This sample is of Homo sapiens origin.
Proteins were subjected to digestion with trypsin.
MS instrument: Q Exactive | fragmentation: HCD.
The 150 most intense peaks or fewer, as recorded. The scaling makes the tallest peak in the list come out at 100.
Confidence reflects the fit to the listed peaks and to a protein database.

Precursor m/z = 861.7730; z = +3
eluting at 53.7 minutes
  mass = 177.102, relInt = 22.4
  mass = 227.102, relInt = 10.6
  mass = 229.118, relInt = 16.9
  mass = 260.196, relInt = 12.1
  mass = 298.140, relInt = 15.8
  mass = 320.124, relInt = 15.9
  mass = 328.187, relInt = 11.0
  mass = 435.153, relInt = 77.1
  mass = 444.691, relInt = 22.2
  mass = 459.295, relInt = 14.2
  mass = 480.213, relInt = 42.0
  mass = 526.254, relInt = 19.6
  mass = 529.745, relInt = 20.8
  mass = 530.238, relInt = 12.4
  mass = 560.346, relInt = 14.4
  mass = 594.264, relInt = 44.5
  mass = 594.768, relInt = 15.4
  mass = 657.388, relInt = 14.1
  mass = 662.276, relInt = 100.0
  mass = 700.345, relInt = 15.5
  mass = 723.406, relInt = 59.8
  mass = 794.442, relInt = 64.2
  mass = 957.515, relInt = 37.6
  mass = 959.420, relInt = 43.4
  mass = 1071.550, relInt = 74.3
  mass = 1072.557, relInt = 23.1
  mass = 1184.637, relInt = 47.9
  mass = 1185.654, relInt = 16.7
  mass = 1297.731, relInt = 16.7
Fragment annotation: y2 at 260.196, y4 at 459.295, y5 at 560.346, y6 at 723.406, y7 at 794.442, y8 at 957.515, y9 at 1071.550, y10 at 1184.637, y11 at 1297.731, b2 at 320.124, b3 at 435.153, b5 at 662.276, b8 at 959.420, a1 at 177.102, internal PE at 227.102, internal DL at 229.118, internal PEA at 298.140, internal VEV at 328.187, internal PEAVE at 526.254, y9 M+1 at 1072.557
Assignment: [Carbamidomethyl]-FDDLNPEAVEVLLNYAYTAQLK 0.35; FD[Carbamidomethyl]DLNPEAVEVLLNYAYTAQLK 0.35
The site of the modification is ambiguous.